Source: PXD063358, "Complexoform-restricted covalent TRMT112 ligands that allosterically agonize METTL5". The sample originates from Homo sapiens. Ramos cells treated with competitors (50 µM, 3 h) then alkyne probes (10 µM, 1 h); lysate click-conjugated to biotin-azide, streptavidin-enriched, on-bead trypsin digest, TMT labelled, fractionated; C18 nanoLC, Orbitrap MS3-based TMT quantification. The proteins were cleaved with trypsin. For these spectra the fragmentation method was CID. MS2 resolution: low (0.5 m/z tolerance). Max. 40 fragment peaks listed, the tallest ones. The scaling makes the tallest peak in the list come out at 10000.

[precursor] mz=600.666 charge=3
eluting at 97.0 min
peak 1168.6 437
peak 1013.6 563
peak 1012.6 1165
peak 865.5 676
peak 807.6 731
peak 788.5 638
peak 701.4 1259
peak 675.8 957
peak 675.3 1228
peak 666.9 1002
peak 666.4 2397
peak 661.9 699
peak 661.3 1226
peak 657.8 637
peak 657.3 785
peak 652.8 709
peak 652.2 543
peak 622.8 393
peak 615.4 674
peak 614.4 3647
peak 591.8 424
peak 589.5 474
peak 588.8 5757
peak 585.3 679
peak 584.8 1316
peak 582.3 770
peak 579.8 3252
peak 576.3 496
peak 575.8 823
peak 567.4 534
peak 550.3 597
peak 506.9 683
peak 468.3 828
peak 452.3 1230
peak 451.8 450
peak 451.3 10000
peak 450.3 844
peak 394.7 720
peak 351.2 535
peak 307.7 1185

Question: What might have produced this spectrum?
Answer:
1. VSDILHSIFSSYK[+304.2071] 0.99

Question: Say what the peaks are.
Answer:
  451.3 y1
  614.4 y2
  307.7 y2^2+
  701.4 y3
  351.2 y3^2+
  788.5 y4
  394.7 y4^2+
  468.3 y5^2+
  807.6 y11^2+
  865.5 b8
  1012.6 b9
  506.9 b9^2+
  550.3 b10^2+
  675.3 b12^2+
  1168.6 b11-H2O
  584.8 b11-H2O^2+
  666.4 b12-H2O^2+
  615.4 y2 isotope
  1013.6 b9 isotope

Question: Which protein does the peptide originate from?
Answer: Importin-5 (IPO5, O00410), residues 842 to 854.

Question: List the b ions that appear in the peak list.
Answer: b8, b9, b10 and b12.

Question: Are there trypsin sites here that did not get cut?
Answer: Missed cleavages: none.